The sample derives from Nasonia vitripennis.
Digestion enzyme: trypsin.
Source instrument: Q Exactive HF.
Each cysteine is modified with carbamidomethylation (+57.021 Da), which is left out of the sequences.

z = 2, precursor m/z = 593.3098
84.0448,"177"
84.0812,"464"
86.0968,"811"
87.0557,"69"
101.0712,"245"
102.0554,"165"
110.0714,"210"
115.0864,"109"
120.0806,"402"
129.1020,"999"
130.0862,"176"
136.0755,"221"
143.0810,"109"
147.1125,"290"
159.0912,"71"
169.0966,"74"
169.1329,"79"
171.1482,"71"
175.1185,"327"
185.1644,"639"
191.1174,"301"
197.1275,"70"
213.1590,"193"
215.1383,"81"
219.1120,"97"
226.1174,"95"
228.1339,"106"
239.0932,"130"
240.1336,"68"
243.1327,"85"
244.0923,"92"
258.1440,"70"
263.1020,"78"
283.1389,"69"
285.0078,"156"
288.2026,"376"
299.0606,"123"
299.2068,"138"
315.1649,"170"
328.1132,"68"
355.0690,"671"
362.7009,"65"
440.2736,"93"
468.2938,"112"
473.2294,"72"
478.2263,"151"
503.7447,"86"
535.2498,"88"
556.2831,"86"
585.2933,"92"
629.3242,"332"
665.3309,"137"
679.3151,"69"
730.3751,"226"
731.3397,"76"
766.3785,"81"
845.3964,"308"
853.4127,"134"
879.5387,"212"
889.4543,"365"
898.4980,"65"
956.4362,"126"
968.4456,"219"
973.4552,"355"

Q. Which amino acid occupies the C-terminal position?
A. R, that is, arginine.

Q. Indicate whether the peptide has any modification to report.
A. No.

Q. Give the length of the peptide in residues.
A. A total of 10 residues.

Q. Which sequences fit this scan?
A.
1. IVQDTPEDLR, probability 99%

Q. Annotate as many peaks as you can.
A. {"86.0968": "Imm-L/I", "185.1644": "a2", "288.2026": "y2", "973.4552": "y8", "629.3242": "y5", "175.1185": "y1", "845.3964": "y7", "101.0712": "Imm-Q", "730.3751": "y6", "213.1590": "b2", "84.0448": "Imm-E-H2O", "315.1649": "y5++", "102.0554": "Imm-E", "478.2263": "y8-H2O++", "956.4362": "y8-NH3"}

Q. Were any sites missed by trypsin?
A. None were missed.